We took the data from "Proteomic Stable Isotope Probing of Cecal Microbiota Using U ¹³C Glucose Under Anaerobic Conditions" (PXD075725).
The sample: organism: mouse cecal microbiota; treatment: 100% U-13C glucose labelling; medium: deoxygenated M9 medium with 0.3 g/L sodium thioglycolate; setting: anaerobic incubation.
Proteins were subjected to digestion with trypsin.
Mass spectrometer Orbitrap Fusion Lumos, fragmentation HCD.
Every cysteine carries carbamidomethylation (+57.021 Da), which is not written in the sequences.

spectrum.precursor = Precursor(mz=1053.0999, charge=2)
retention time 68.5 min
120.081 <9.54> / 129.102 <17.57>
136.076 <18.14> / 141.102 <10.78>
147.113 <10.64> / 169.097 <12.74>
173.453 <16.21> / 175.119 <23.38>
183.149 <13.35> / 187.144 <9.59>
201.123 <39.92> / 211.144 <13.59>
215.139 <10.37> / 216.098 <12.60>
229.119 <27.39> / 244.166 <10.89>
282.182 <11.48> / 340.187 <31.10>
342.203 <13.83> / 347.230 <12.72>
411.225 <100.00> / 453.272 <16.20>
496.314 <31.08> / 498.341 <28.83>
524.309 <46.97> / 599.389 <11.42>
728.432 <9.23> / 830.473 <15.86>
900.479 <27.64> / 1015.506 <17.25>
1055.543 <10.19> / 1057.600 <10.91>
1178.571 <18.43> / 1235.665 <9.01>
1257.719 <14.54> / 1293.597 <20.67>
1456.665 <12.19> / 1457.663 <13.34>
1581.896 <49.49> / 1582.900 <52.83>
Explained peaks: [(147.11, "y1"), (347.23, "y3"), (830.47, "y8"), (1057.60, "y10"), (1257.72, "y12"), (1581.90, "y16"), (169.10, "b2"), (282.18, "b3"), (411.23, "b4"), (524.31, "b5"), (129.10, "y1-18"), (141.10, "a2"), (496.31, "a5"), (340.19, "internal PIE"), (453.27, "internal PIEI"), (1582.90, "y16 M+1")]
Likeliest peptide: APIEIPAGVTVQVNGNVVTVK
Probability: 90%
Formula: C94H161N25O29
Calculated monoisotopic mass: 2104.1892 Da
Backbone bonds with an ion: 9 of 20
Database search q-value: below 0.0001
Neutral mass: 2104.185 Da